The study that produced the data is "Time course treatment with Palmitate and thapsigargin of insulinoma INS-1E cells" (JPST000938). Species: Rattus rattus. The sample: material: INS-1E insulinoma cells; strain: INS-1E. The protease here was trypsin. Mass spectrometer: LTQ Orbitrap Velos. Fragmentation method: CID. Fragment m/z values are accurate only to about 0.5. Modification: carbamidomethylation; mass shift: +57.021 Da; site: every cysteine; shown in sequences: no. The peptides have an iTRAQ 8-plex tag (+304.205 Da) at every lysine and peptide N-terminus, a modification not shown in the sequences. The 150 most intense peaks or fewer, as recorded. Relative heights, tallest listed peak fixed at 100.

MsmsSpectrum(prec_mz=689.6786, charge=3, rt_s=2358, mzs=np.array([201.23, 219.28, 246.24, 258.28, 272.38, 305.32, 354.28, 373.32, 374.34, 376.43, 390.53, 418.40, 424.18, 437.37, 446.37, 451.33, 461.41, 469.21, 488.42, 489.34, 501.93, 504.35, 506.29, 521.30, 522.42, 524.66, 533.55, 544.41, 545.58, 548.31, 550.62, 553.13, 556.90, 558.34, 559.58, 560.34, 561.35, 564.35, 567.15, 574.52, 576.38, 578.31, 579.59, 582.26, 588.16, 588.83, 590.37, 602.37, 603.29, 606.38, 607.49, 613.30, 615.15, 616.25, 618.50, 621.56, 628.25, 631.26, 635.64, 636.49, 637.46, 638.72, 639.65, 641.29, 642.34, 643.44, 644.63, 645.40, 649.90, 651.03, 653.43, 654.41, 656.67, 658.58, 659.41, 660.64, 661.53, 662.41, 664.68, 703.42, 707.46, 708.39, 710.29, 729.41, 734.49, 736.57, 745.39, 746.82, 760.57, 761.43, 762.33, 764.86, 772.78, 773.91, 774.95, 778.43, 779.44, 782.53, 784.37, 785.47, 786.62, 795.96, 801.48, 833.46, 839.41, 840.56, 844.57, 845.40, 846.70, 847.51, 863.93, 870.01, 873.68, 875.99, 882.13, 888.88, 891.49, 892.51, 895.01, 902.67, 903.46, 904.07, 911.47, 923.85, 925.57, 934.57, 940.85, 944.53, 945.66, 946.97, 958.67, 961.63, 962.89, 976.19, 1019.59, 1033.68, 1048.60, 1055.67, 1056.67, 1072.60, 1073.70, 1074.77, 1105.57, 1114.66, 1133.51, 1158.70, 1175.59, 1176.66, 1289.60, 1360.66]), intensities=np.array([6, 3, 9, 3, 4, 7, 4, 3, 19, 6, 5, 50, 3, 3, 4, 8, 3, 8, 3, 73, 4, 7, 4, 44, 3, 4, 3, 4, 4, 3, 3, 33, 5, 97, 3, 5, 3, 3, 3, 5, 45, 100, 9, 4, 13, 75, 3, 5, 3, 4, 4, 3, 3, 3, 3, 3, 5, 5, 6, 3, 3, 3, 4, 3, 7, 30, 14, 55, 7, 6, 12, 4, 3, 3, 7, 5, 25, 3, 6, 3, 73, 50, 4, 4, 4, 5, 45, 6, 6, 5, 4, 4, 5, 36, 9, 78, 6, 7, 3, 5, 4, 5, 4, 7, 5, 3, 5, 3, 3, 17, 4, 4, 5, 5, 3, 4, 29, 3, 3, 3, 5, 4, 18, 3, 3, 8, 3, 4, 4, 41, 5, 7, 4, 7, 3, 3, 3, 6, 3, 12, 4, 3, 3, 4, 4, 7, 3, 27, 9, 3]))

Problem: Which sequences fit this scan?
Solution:
1. AQGM[Oxidation]PEGGGALAEGFQAR (high, 99%)

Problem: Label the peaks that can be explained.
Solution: 578.31: y5; 558.34: y12-H2O 2+; 778.43: y7; 588.83: b10 2+; 707.46: y6; 645.40: b11 2+; 745.39: b13 2+; 521.30: y4; 946.97: b17 2+; 773.91: b14 2+; 553.13: b9 2+; 891.49: y8; 1176.66: b10; 374.34: y3; 911.47: b16 2+; 847.51: b15 2+; 1289.60: b11; 246.24: y2; 934.57: b6; 504.35: b2; 779.44: y7 iso1; 1133.51: y12; 522.42: y4 iso1; 892.51: y8 iso1; 1105.57: b9; 1048.60: b8; 1360.66: b12; 1019.59: y10